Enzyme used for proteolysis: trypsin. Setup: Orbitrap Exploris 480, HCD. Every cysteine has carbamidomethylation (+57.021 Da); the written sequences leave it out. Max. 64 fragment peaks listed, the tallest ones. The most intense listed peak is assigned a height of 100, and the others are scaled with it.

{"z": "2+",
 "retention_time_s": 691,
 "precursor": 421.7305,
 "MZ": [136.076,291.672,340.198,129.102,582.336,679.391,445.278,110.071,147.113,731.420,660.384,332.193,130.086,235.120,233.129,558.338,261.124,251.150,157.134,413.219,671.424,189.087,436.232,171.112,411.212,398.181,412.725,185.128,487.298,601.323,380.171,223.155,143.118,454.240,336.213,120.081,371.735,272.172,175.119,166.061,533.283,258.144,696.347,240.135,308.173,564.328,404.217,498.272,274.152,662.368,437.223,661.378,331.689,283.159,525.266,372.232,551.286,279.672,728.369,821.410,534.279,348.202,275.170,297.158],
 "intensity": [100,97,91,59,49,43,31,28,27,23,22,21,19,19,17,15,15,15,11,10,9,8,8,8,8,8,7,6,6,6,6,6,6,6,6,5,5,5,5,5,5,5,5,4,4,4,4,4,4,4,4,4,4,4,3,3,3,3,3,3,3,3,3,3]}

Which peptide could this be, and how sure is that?
YPHLGQK (confidence 0.99)

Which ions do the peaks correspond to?
147.11 is y1 | 275.17 is y2 | 332.19 is y3 | 445.28 is y4 | 582.34 is y5 | 291.67 is y5^2 | 679.39 is y6 | 340.20 is y6^2 | 261.12 is b2 | 398.18 is b3 | 696.35 is b6 | 129.10 is y1-H2O | 130.09 is y1-NH3 | 258.14 is y2-NH3 | 283.16 is y5-NH3^2 | 662.37 is y6-NH3 | 331.69 is y6-NH3^2 | 380.17 is b3-H2O | 233.13 is a2 | 412.73 is prec-H2O^2 | 413.22 is prec-NH3^2 | 143.12 is internal-LG-CO | 171.11 is internal-LG | 223.16 is internal-HL-CO | 235.12 is internal-PH | 251.15 is internal-HL | 308.17 is internal-HLG | 348.20 is internal-PHL | 436.23 is internal-HLGQ | 533.28 is internal-PHLGQ | 110.07 is imm H | 136.08 is imm Y